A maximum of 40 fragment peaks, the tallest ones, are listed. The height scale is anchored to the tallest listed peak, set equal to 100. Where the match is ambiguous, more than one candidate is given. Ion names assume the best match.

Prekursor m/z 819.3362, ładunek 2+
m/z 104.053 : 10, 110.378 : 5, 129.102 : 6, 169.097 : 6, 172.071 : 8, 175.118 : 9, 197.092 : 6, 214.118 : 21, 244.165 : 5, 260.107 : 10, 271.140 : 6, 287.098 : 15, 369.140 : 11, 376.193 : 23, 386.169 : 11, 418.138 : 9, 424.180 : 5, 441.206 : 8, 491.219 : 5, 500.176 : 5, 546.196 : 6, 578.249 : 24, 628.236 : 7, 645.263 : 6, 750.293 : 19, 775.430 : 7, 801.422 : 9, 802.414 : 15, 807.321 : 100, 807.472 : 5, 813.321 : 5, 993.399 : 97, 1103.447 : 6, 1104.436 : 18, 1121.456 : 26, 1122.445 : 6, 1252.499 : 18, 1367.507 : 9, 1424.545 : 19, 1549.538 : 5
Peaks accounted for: imm. M at 104.053, internal NG at 172.071, y_1 at 175.118, b_2-NH3 at 197.092, b_2 at 214.118, internal MQ at 260.107, b_3 at 271.140, internal NGD at 287.098, b_4-NH3 at 369.140, y_3 at 376.193, b_4 at 386.169, internal NGDM at 418.138, y_4 at 491.219, b_5-NH3 at 500.176, y_5 at 578.249, b_6-NH3 at 628.236, b_6 at 645.263, y_7 at 750.293, y_8 at 807.321, y_9 at 993.399, y_10-H2O at 1103.447, y_10-NH3 at 1104.436, y_10 at 1121.456, y_11 at 1252.499, y_13 at 1424.545
Top hit: VNGDMQWGGDSDSNR, 0.99
Formula: C64H96N22O27S | Precursor error: +2.6 ppm | Explained intensity: 83% | Cleavages seen: 11 of 14 | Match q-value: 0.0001 | Measured neutral mass: 1636.658 Da | Order not fixed by the main ion series: V1-N2, G9-D10, S13-N14

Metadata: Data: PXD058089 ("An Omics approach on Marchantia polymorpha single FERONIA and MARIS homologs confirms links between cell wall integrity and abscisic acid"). Sample origin: Marchantia polymorpha. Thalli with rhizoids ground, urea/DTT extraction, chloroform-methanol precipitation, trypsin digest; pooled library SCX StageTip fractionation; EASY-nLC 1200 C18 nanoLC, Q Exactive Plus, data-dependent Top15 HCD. Sample details: run type: fraction series; material: thallus with rhizoids; pooled conditions: Tak-1, Tak-2, Mpfer-1, Mpmri-1; extract: strong cation exchange fractionation; fraction: SCX fraction 5. Digest: trypsin. Precursors were fragmented using HCD; instrument: Q Exactive Plus.